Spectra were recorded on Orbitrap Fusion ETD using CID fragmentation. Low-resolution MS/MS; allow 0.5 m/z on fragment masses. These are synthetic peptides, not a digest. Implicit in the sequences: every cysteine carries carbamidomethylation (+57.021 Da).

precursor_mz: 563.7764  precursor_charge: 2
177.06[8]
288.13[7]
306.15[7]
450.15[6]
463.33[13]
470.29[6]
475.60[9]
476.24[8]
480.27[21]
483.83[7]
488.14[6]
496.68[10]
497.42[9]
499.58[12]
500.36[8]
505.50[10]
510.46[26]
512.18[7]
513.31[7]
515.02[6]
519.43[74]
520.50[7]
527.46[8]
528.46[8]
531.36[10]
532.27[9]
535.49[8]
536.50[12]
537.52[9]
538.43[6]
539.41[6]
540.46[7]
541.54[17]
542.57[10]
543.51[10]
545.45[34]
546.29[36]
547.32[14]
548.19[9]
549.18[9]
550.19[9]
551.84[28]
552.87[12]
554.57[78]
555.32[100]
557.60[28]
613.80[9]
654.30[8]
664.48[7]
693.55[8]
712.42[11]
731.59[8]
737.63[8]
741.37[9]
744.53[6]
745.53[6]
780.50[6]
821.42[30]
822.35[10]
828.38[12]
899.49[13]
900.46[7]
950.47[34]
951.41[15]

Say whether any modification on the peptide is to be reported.
No.

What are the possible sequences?
GAVASGHLQESA - very strong, 99%

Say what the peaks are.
[(177.06, "y2"), (306.15, "y3"), (741.37, "y7"), (828.38, "y8"), (899.49, "y9"), (450.15, "y9^2"), (535.49, "y11^2"), (821.42, "b9"), (950.47, "b10"), (519.43, "b11^2"), (288.13, "y3-18"), (554.57, "p-18^2"), (822.35, "b9 iso1"), (900.46, "y9 iso1"), (951.41, "b10 iso1")]

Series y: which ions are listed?
y2, y3, y7, y8, y9 and y11.

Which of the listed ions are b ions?
b9, b10 and b11.

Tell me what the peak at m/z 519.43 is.
For m/z 519.43, the assignment is b11^2: the first 11 residues (GAVASGHLQES), charge 2+.